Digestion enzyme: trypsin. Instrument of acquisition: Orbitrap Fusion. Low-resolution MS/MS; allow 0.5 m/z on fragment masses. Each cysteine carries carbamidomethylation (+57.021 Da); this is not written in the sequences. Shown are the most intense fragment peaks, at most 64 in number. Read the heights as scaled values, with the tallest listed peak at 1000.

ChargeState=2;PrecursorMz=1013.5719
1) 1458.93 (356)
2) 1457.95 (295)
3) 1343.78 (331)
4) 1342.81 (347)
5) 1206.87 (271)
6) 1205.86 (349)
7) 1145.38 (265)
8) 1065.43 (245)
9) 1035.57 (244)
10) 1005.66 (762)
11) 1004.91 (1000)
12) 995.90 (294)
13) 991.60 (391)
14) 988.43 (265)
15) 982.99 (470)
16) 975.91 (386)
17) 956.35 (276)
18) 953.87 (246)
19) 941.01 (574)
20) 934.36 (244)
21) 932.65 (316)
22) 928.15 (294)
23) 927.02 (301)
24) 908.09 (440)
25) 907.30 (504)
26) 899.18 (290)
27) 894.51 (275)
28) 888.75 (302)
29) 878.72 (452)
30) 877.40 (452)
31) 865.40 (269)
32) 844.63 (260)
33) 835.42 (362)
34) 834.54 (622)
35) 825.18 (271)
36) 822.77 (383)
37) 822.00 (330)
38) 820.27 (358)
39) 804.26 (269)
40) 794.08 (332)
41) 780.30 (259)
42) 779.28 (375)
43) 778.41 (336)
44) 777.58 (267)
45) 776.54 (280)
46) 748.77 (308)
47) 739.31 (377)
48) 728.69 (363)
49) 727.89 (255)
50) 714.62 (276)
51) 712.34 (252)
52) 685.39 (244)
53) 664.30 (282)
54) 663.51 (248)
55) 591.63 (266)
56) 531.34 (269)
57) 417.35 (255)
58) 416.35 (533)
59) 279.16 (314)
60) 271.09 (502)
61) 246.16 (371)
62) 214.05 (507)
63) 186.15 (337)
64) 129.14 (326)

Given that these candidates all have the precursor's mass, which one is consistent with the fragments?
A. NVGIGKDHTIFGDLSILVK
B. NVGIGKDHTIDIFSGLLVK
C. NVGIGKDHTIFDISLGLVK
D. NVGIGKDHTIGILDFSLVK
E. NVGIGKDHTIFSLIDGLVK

Chosen: E (NVGIGKDHTIFSLIDGLVK). Matched b and y ions: 17 for A, 15 for B, 17 for C, 15 for D and 19 for E.

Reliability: near certain
Ions assigned: 246.16 = y2+; 416.35 = y4+; 531.34 = y5+; 844.63 = y8+; 991.60 = y9+; 1205.86 = y11+; 1342.81 = y12+; 1457.95 = y13+; 822.00 = y15++; 878.72 = y16++; 907.30 = y17++; 214.05 = b2+; 271.09 = b3+; 1035.57 = b10+; 834.54 = b16++; 129.14 = y1-H2O+; 186.15 = a2+; 894.51 = a9+; 1004.91 = precursor-H2O++; 1206.87 = y11+ iso1; 1343.78 = y12+ iso1